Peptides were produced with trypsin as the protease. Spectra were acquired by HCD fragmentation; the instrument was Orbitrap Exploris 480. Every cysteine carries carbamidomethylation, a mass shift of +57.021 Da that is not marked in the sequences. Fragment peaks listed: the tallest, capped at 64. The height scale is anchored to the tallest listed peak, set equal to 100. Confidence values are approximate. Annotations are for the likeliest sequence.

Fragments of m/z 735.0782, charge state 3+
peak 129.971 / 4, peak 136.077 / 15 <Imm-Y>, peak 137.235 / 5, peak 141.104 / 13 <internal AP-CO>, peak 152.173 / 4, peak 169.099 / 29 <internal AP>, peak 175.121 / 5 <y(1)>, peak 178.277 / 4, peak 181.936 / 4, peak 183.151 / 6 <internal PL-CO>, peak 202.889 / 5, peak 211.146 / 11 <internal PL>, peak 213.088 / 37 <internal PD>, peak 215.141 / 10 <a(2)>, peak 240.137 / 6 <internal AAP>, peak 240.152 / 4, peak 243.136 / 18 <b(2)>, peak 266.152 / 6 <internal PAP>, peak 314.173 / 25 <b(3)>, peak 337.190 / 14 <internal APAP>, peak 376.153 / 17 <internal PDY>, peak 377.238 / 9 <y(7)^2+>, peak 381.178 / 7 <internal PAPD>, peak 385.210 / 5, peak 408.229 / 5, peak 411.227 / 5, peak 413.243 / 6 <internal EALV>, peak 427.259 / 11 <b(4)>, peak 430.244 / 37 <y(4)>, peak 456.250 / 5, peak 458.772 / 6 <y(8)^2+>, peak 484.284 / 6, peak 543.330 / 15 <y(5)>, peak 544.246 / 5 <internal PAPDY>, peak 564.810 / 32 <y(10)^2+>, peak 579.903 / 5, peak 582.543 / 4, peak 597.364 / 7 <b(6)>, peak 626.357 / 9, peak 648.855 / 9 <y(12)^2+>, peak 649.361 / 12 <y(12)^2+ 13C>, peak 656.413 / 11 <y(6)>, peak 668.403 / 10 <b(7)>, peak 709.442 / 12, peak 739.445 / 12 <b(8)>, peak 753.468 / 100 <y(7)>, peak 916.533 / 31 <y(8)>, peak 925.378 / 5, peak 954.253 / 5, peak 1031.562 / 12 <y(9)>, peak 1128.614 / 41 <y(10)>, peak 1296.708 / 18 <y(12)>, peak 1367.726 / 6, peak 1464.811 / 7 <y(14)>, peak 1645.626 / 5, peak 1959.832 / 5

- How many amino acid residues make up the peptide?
  Residues: 22.

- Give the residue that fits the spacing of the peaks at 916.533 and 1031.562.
  The gap amounts to 115.029; the matching residue is aspartate (D) at residue mass 115.027.

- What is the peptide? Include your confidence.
  LEALVAAAPAPAPDYPLLPASR
P(correct): 99%
Other possibilities: n/a